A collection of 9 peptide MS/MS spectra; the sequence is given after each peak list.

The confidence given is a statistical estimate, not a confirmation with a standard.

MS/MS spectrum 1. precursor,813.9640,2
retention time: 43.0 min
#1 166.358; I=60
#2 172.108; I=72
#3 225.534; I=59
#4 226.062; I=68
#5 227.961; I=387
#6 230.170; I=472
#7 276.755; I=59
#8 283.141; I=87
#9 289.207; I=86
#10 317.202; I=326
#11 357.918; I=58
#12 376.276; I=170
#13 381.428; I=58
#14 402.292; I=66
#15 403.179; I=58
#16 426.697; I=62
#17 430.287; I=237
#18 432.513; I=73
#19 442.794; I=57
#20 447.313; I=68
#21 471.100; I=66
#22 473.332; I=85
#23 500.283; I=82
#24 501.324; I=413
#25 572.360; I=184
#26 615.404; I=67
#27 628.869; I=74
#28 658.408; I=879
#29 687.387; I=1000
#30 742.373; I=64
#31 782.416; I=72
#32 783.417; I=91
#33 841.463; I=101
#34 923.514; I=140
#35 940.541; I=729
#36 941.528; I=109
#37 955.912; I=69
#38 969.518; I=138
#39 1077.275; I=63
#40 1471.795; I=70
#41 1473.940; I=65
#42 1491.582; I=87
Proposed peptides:
1) (tmt)-SIAADPGQPNAK(tmt), probability 0.99
Peak annotations: 230.17: cleaved tag; 283.14: internal-PGQ; 289.21: a(1); 317.20: b(1); 376.28: y(1); 402.29: a(2); 430.29: b(2); 447.31: y(2); 473.33: a(3); 501.32: b(3); 572.36: b(4); 658.41: y(4); 687.39: b(5); 841.46: b(7); 923.51: y(7)-NH3; 940.54: y(7); 941.53: a(8); 969.52: b(8)

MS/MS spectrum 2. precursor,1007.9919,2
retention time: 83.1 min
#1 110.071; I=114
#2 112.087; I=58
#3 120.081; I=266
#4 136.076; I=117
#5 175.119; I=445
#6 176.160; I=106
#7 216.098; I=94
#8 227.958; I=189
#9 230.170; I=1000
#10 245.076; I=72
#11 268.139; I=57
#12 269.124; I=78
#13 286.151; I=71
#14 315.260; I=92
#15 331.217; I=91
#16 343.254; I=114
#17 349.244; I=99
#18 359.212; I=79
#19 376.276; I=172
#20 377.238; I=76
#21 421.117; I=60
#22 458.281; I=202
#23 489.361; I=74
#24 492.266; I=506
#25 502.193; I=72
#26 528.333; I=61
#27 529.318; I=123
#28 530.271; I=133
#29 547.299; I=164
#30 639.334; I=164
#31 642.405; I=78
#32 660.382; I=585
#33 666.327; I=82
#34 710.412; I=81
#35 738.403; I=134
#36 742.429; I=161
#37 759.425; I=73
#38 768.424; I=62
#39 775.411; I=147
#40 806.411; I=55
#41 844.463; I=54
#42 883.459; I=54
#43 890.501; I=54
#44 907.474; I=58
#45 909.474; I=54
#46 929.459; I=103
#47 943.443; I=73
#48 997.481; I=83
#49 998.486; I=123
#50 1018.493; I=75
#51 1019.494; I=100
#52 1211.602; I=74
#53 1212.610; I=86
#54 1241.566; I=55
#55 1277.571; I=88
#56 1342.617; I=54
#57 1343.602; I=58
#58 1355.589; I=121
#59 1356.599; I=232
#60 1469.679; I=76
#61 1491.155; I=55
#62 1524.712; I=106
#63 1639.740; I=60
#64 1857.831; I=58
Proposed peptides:
1) (tmt)-FDFVGSDQDDLPFQR, probability 0.99
Peak annotations: 112.09: imm. R-NH3; 120.08: imm. F; 175.12: y(1); 230.17: cleaved tag; 286.15: y(2)-NH3; 349.24: a(1); 377.24: b(1); 492.27: b(2); 530.27: y(4)-NH3; 547.30: y(4); 639.33: b(3); 660.38: y(5); 738.40: b(4); 775.41: y(6); 997.48: b(7); 1018.49: y(8); 1277.57: y(11); 1355.59: b(10)

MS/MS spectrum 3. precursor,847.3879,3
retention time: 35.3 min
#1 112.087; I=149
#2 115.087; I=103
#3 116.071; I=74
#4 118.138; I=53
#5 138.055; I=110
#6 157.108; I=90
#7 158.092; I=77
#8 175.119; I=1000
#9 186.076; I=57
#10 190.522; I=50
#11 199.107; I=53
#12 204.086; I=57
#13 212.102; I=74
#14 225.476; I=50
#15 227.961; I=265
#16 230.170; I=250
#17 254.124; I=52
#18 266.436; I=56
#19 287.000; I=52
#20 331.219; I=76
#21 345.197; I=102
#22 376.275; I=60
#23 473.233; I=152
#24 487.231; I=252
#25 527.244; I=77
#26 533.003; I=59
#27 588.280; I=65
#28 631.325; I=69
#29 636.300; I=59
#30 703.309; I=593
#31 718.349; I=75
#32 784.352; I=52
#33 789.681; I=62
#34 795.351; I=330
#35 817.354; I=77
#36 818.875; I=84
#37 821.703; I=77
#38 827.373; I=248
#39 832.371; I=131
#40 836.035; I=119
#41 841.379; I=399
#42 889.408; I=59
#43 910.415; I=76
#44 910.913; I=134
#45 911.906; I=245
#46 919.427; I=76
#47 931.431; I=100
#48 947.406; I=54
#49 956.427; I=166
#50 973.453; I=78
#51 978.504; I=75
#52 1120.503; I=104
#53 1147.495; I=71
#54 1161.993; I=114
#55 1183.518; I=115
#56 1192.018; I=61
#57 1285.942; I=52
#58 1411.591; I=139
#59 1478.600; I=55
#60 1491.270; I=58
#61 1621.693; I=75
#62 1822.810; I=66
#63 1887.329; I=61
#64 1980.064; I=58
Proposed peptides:
1) (tmt)-DENDNRPPPENEADEEERR, probability 0.99
Peak annotations: 112.09: imm. R-NH3; 157.11: y(1)-H2O; 158.09: y(1)-NH3; 175.12: y(1); 230.17: cleaved tag; 331.22: y(2); 345.20: b(1); 487.23: b(6)++; 527.24: b(7)-NH3++; 588.28: b(3); 703.31: b(4); 718.35: y(5); 784.35: y(13)++; 817.35: b(5); 818.88: b(12)++; 841.38: prec-H2O+++; 910.42: y(15)-H2O++; 910.91: y(15)-NH3++; 911.91: b(14)++; 919.43: y(15)++; 956.43: b(6)-NH3; 973.45: b(6); 1147.50: y(9); 1183.52: b(18)++; 1822.81: b(14)

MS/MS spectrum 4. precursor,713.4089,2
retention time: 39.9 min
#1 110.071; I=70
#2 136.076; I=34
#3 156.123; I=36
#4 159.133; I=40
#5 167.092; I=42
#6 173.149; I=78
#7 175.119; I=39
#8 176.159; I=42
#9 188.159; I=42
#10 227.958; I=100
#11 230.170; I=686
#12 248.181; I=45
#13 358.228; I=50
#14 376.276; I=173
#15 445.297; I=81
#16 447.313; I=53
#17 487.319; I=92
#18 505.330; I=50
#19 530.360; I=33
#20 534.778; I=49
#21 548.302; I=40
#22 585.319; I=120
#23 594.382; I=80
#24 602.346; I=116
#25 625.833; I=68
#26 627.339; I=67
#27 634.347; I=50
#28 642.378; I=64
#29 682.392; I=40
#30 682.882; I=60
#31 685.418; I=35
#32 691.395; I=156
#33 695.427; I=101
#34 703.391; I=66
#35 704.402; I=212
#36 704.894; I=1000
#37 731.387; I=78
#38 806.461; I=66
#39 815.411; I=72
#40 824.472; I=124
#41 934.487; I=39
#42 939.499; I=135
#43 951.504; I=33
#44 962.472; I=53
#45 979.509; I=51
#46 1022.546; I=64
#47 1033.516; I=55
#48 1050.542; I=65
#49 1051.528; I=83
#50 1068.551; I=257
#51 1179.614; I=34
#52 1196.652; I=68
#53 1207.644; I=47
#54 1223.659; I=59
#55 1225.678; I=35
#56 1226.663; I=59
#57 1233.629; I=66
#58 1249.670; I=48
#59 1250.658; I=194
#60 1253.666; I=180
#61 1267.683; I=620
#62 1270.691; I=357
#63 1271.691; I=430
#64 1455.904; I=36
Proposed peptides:
1) (tmt)-TRDETFAK(tmt), probability 0.99
Peak annotations: 230.17: cleaved tag; 376.28: y(1); 447.31: y(2); 487.32: b(2); 548.30: y(7)++; 585.32: b(3)-NH3; 594.38: y(3); 602.35: b(3); 695.43: y(4); 703.39: a(4); 704.40: prec-H2O++; 704.89: prec-NH3++; 731.39: b(4); 806.46: y(5)-H2O; 815.41: b(5)-NH3; 824.47: y(5); 939.50: y(6); 951.50: a(6); 962.47: b(6)-NH3; 979.51: b(6); 1022.55: a(7); 1033.52: b(7)-NH3; 1050.54: b(7)

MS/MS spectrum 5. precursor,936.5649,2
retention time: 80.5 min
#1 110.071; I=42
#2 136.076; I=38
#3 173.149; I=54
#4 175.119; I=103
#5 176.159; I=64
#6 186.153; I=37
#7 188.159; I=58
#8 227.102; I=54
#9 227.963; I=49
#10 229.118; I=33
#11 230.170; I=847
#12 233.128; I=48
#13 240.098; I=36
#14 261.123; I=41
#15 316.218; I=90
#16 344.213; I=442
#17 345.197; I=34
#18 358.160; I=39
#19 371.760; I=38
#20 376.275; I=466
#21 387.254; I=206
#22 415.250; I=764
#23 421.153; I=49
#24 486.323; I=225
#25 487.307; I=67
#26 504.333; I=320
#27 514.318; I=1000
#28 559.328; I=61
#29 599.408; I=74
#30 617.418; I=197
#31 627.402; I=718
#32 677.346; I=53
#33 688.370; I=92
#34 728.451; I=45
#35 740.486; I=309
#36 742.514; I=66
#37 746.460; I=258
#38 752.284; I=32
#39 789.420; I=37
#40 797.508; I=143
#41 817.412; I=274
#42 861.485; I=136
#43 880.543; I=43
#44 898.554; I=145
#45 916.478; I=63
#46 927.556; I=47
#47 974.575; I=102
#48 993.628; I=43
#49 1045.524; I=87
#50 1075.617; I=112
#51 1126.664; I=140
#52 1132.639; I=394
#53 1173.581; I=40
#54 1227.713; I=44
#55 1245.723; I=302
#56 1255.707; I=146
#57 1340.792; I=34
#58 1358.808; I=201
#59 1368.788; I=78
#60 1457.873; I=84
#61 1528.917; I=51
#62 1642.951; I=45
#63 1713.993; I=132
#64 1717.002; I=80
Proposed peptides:
1) (tmt)-NAVILGTIDEIQK(tmt), probability 0.99
Peak annotations: 229.12: internal-ID; 230.17: cleaved tag; 316.22: a(1); 344.21: b(1); 358.16: internal-IDE; 376.28: y(1); 387.25: a(2); 415.25: b(2); 486.32: a(3); 487.31: y(2)-NH3; 504.33: y(2); 514.32: b(3); 599.41: y(3)-H2O; 617.42: y(3); 627.40: b(4); 728.45: y(4)-H2O; 740.49: b(5); 746.46: y(4); 797.51: b(6); 861.49: y(5); 880.54: b(7)-H2O; 898.55: b(7); 927.56: prec-H2O++; 974.58: y(6); 993.63: b(8)-H2O; 1075.62: y(7); 1126.66: b(9); 1132.64: y(8); 1227.71: y(9)-H2O; 1245.72: y(9); 1255.71: b(10); 1340.79: y(10)-H2O; 1358.81: y(10); 1368.79: b(11); 1457.87: y(11); 1528.92: y(12)

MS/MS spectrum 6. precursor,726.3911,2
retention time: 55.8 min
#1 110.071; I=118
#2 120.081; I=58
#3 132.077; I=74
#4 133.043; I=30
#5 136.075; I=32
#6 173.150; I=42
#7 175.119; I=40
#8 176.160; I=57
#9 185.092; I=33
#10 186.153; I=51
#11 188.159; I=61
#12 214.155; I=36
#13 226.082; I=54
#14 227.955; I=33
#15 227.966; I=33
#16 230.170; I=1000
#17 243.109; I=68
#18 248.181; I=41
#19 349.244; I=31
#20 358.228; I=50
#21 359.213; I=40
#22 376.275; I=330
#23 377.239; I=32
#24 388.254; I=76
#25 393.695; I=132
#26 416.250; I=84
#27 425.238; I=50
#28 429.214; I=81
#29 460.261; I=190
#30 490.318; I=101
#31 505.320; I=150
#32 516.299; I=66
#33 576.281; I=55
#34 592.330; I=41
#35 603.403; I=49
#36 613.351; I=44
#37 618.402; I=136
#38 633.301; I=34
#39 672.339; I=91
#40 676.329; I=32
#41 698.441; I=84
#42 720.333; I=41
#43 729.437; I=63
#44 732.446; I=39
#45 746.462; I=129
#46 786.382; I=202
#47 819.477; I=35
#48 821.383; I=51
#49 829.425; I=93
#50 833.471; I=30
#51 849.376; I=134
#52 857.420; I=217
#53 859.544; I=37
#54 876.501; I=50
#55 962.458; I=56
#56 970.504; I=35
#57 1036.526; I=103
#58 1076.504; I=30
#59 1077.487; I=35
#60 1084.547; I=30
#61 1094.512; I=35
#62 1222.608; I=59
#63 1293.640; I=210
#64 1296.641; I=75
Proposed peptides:
1) (tmt)-WC(cam)GSEINK(tmt), probability 0.99
Peak annotations: 133.04: imm. C(cam); 230.17: cleaved tag; 376.28: y(1); 388.25: a(1); 416.25: b(1); 490.32: y(2); 576.28: b(2); 603.40: y(3); 633.30: b(3); 720.33: b(4); 732.45: y(4); 819.48: y(5); 821.38: a(5); 849.38: b(5); 876.50: y(6); 962.46: b(6); 1036.53: y(7); 1076.50: b(7)

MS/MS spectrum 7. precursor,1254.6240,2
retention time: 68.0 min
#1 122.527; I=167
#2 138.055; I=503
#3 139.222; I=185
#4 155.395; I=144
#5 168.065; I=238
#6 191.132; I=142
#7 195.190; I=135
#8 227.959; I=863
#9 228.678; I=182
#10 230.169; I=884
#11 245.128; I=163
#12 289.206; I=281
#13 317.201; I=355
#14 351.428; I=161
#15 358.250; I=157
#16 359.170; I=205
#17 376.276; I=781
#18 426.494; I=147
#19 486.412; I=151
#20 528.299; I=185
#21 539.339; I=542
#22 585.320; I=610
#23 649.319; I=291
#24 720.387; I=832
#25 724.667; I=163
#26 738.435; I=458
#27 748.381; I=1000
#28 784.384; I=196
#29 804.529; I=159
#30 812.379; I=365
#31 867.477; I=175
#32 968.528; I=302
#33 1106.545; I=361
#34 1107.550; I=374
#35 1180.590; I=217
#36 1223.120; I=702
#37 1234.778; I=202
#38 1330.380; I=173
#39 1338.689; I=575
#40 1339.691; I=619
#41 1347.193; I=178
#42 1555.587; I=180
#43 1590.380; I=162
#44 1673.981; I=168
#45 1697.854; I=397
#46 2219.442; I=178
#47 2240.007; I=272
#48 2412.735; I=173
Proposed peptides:
1) (tmt)-SM(ox)QGYPFNPC(cam)LTEAQYK(tmt), probability 0.99
Peak annotations: 230.17: cleaved tag; 289.21: a(1); 317.20: b(1); 359.17: internal-PFN; 376.28: y(1); 528.30: b(3)-CH4SO; 539.34: y(2); 585.32: b(4)-CH4SO; 649.32: b(4); 738.44: y(4); 748.38: b(5)-CH4SO; 784.38: a(5); 812.38: b(5); 867.48: y(5); 968.53: y(6); 1106.55: b(8)-CH4SO; 1107.55: b(8)-CH4SO iso1; 1338.69: y(9); 1339.69: y(9) iso1

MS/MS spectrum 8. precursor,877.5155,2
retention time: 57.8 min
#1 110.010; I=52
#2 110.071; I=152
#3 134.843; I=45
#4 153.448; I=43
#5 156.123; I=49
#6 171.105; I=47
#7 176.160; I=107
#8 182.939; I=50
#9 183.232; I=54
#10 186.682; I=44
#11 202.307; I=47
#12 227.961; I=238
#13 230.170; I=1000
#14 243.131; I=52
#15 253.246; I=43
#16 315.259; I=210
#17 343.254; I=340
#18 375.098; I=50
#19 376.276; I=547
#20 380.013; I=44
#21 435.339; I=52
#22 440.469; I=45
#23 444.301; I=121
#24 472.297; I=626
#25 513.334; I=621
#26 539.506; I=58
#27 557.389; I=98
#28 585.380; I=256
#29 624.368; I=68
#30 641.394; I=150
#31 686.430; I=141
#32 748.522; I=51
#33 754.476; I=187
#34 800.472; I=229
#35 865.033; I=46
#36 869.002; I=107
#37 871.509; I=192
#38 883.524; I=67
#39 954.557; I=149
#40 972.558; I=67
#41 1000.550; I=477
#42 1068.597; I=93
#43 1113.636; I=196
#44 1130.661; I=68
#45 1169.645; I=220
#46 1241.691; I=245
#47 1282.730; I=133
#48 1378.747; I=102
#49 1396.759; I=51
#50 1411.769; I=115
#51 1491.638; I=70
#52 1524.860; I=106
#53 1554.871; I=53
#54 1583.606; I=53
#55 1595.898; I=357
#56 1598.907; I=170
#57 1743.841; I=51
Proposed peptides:
1) (tmt)-LEITNAELQHK(tmt), probability 0.99
Peak annotations: 110.07: imm. H; 230.17: cleaved tag; 243.13: internal-EI; 315.26: a(1); 343.25: b(1); 376.28: y(1); 444.30: a(2); 472.30: b(2); 513.33: y(2); 557.39: a(3); 585.38: b(3); 624.37: y(3)-NH3; 641.39: y(3); 686.43: b(4); 754.48: y(4); 800.47: b(5); 869.00: prec-NH3++; 871.51: b(6); 883.52: y(5); 954.56: y(6); 972.56: a(7); 1000.55: b(7); 1068.60: y(7); 1113.64: b(8); 1169.65: y(8); 1241.69: b(9); 1282.73: y(9); 1378.75: b(10); 1411.77: y(10)

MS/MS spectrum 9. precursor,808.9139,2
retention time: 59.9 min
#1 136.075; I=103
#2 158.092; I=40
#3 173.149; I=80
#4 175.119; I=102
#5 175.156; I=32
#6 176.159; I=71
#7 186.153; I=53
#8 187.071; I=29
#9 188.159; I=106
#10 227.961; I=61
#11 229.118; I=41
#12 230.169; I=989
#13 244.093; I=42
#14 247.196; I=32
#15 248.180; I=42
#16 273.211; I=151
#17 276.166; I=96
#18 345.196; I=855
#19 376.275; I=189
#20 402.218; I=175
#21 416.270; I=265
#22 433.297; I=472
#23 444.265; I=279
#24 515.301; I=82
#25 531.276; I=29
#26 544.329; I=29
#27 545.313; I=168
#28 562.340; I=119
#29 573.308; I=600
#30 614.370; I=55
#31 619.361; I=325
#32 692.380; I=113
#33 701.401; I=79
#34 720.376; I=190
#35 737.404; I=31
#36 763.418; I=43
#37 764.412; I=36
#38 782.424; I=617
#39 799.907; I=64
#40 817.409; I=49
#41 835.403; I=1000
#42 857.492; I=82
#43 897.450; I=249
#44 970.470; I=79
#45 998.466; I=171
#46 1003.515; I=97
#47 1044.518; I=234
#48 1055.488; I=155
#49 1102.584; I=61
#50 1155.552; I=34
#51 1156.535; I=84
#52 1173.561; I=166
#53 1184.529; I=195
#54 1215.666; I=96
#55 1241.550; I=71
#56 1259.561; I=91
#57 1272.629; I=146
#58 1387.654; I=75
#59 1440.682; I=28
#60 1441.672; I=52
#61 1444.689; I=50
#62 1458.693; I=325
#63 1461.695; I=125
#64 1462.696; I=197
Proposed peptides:
1) (tmt)-DVEFDYGEGK(tmt), probability 0.99
Peak annotations: 136.08: imm. Y; 187.07: internal-GE; 229.12: internal-VE; 230.17: cleaved tag; 244.09: internal-GEG; 345.20: b(1); 376.28: y(1); 416.27: a(2); 433.30: y(2); 444.27: b(2); 544.33: y(3)-H2O; 545.31: a(3); 562.34: y(3); 573.31: b(3); 619.36: y(4); 692.38: a(4); 720.38: b(4); 764.41: y(5)-H2O; 782.42: y(5); 799.91: prec-H2O++; 835.40: b(5); 897.45: y(6); 970.47: a(6); 998.47: b(6); 1044.52: y(7); 1055.49: b(7); 1155.55: y(8)-H2O; 1156.54: y(8)-NH3; 1173.56: y(8); 1184.53: b(8); 1241.55: b(9); 1272.63: y(9)

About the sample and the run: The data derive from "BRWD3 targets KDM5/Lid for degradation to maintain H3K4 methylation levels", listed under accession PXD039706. Sample from Drosophila melanogaster. Recorded for this sample: material: embryos; time: 18-24 h after egg laying; extract: anti-HA immunoprecipitation; mixed conditions: BRWD3-HA IP and Oregon-R control IP, 3 replicates each. Enzyme: trypsin. Mass spectrometer Orbitrap Fusion, fragmentation HCD.